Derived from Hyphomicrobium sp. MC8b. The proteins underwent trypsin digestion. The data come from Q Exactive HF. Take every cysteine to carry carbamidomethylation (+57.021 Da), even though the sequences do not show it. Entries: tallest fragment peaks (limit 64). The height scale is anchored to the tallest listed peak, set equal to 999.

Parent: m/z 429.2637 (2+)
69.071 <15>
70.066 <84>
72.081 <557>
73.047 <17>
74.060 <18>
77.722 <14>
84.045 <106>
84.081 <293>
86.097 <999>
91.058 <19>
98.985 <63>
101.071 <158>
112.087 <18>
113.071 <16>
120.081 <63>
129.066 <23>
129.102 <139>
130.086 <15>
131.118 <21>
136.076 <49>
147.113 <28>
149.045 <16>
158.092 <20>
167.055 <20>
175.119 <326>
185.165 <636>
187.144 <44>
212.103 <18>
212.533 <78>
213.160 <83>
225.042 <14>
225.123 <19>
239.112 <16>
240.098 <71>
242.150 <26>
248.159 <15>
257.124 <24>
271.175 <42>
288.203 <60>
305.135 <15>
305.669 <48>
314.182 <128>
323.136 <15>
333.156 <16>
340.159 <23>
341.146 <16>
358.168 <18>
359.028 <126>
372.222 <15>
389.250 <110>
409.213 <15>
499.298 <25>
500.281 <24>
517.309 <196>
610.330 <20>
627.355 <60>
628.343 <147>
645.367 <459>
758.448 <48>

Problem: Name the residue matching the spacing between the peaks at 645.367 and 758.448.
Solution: The gap comes to 113.081. The residue that fits is leucine or isoleucine (L/I), residue mass 113.084.

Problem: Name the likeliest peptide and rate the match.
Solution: VIQQTIR
Reliability: almost certain

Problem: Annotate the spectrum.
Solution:
  72.081 immonium V
  74.060 immonium T
  84.045 immonium Q-NH3
  86.097 immonium L/I
  101.071 immonium Q
  112.087 immonium R-NH3
  158.092 y1-NH3
  175.119 y1
  185.165 a2
  213.160 b2
  242.150 internal IQ
  257.124 internal QQ
  271.175 y2-NH3
  288.203 y2
  314.182 y5-H2O++
  372.222 y3-NH3
  389.250 y3
  499.298 y4-H2O
  500.281 y4-NH3
  517.309 y4
  627.355 y5-H2O
  628.343 y5-NH3
  645.367 y5
  758.448 y6

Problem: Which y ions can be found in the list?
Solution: y1, y2, y3, y4, y5 and y6.

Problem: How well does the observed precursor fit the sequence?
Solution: The mass error is -0.2 ppm, as the calculated m/z is 429.2638.

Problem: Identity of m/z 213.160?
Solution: m/z 213.160 is b2: the first 2 residues (VI), charge 1+.

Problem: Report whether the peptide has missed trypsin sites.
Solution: No missed sites.